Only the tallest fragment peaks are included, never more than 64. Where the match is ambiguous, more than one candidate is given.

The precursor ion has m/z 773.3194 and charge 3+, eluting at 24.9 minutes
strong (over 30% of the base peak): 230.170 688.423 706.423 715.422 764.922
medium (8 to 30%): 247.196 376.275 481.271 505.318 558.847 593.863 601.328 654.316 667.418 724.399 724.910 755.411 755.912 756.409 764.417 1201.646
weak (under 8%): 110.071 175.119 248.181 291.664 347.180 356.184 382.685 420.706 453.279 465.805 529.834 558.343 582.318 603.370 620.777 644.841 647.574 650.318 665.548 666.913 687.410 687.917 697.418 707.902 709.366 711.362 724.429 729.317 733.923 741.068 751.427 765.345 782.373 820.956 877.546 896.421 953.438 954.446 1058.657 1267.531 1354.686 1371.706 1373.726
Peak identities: y1 +K[TMT6plex] at 376.275; y2 +E at 505.318; y3 +C[Methylthio] at 654.316; y4 +Q at 782.373; y5 +N at 896.421; y6 +G at 953.438; b3 +[TMT6plex]-GGH at 481.271; b4 +T at 582.318; b4²⁺ at 291.664; b5 +E at 711.362; b5²⁺ at 356.184; b6²⁺ +E at 420.706; b7 +N at 954.446; y4-NH3 at 765.345; y4-H2O²⁺ at 382.685; b5-H2O²⁺ at 347.180; b10-H3PO4 at 1267.531; a3 at 453.279; imm(H) at 110.071; tag ion at 230.170
Suggested sequence: [TMT6plex]-GGHTEENDS[Phospho]EGNQC[Methylthio]EK[TMT6plex]
Confidence in the match: 99%
Formula: C82[13C]8H143N24[15N]2O39PS2 | Calculated mass: 2316.9394 Da | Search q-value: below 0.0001 | Protein: Zinc finger protein 869 (Zfp869, Q9DC47) | Protein positions: 147-162 | Organism: Mus musculus | Measured neutral mass: 2316.936 Da | Stretches of unproven order: G1-H3, D8-E10

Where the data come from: Sample from Mus musculus. Recorded for this sample: strain: C57BL/6J; material: quadriceps muscle; extract: TiO2 phosphopeptide enrichment (acetyl-lysine flow-through); sex: female; mixed groups: young, aged, aged + Corylin, pooled reference. Protease for the digest: trypsin. The mass spectrometer used for acquisition was Orbitrap Fusion Lumos.